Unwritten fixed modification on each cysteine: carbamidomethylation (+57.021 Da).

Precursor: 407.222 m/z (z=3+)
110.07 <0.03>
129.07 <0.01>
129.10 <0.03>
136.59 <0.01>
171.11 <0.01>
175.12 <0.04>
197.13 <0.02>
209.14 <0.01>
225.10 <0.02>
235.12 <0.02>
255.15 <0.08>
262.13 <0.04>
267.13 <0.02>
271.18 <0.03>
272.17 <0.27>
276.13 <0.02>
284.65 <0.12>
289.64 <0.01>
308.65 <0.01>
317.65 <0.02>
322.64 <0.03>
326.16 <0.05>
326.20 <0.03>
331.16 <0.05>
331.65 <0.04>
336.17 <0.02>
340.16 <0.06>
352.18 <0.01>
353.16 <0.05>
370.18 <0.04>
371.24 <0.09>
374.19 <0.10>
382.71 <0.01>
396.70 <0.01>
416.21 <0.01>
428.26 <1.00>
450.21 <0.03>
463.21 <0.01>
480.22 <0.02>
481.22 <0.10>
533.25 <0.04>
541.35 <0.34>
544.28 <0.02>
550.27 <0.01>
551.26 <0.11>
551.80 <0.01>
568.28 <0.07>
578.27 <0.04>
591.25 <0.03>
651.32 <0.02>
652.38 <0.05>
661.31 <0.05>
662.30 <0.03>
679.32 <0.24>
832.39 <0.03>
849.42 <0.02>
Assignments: y1 = 175.12 | y2 = 272.17 | y2²⁺ = 136.59 | y3 = 371.24 | y4 = 428.26 | y5 = 541.35 | y5²⁺ = 271.18 | b3 = 336.17 | b5 = 480.22 | b6 = 551.26 | b6²⁺ = 276.13 | b7 = 679.32 | b7²⁺ = 340.16 | b8²⁺ = 396.70 | b9 = 849.42 | y2-NH3 = 255.15 | y6-NH3 = 652.38 | b6-H2O = 533.25 | b6-H2O²⁺ = 267.13 | b7-H2O = 661.31 | b7-H2O²⁺ = 331.16 | b7-NH3²⁺ = 331.65 | b9-NH3 = 832.39 | b9-H2O²⁺ = 416.21 | a2 = 171.11 | a7 = 651.32 | int(GA) = 129.07 | int(VP) = 197.13 | int(HS) = 225.10 | int(PH) = 235.12 | int(HSGA) = 353.16 | int(PHSGA) = 450.21 | int(PHSGAQ) = 578.27 | H immonium = 110.07
Top hit: TPHSGAQLGVPR - confident, 99%
Modifications: none
Molecular formula: C52H86N18O16
Calculated mass: 1218.6469 Da
Matched intensity: 79%
Backbone bonds with an ion: 8 of 11
Order not shown by the fragments: T1-H3, S4-G5

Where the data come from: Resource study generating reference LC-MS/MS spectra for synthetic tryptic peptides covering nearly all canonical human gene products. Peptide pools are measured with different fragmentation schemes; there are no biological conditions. Sample conditions: run type: standard. Fragmentation was done with HCD. Material: synthetic peptides.